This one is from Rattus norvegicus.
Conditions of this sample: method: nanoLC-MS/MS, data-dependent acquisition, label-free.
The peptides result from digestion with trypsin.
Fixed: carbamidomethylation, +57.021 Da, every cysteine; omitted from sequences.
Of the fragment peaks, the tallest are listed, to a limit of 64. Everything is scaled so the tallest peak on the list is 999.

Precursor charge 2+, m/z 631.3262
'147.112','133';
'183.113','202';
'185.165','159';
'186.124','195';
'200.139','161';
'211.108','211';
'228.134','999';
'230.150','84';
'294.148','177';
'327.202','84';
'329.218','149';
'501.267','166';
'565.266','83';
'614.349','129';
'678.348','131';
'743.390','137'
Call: INVQELGDVM[+15.9949]K (prob. 99%)
Molecular formula: C53H92N14O19S; Calculated monoisotopic mass: 1260.6384 Da; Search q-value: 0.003; Source protein: Calmodulin-like 5 (Calml5, A0ABK0LHY7); Location: 28-38
Explained peaks: 147.112: y1 | 294.148: y2 | 565.266: y5 | 678.348: y6 | 228.134: b2 | 327.202: b3 | 230.150: y2-CH4SO | 329.218: y3-CH4SO | 501.267: y5-CH4SO | 614.349: y6-CH4SO | 743.390: y7-CH4SO | 211.108: b2-NH3 | 200.139: a2